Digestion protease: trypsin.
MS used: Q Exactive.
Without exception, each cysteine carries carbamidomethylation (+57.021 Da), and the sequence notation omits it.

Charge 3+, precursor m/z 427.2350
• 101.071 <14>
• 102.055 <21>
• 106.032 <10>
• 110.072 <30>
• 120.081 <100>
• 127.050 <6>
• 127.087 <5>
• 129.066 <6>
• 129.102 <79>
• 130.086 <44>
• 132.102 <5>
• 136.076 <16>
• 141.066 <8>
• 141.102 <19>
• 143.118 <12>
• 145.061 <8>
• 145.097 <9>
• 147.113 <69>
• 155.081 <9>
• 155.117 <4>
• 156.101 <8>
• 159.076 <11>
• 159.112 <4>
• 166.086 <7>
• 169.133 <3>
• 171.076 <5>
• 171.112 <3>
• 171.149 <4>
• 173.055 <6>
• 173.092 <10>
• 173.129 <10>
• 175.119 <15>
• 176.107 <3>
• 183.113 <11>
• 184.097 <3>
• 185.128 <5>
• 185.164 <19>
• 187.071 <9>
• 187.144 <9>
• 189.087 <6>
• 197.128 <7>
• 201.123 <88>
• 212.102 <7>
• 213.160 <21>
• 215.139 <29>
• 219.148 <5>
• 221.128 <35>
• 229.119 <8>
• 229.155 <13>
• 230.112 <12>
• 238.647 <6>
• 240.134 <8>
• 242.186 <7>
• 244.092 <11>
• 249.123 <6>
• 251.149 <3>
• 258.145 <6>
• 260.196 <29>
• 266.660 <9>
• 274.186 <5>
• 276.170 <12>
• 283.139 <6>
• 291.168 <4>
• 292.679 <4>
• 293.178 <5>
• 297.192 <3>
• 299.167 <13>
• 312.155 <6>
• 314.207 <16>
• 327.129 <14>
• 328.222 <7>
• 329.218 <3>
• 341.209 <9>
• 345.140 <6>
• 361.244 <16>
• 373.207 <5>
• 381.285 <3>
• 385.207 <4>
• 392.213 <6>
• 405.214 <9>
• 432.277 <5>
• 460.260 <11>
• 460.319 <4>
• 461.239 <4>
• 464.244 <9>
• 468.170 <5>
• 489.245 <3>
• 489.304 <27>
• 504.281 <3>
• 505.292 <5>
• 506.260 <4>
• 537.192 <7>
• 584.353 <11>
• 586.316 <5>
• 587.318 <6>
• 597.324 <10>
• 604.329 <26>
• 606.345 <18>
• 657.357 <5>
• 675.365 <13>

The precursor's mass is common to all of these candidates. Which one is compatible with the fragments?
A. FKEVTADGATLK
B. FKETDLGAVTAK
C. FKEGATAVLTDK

A, sequence FKEVTADGATLK. Totals of matched b and y ions: 10 for A, 5 for B and 3 for C.

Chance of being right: 0.99
Peaks accounted for: imm E = 102.055, imm F = 120.081, y1-H2O = 129.102, y1-NH3 = 130.086, y1 = 147.113, internal GAT-H2O = 212.102, internal GAT = 230.112, y2-H2O = 242.186, internal ADG = 244.092, y2 = 260.196, b2 = 276.170, internal TADG = 345.140, y3 = 361.244, b3 = 405.214, y4 = 432.277, y5 = 489.304, b4 = 504.281, y6-H2O = 586.316, b5-H2O = 587.318, y6 = 604.329, y7-H2O = 657.357, y7 = 675.365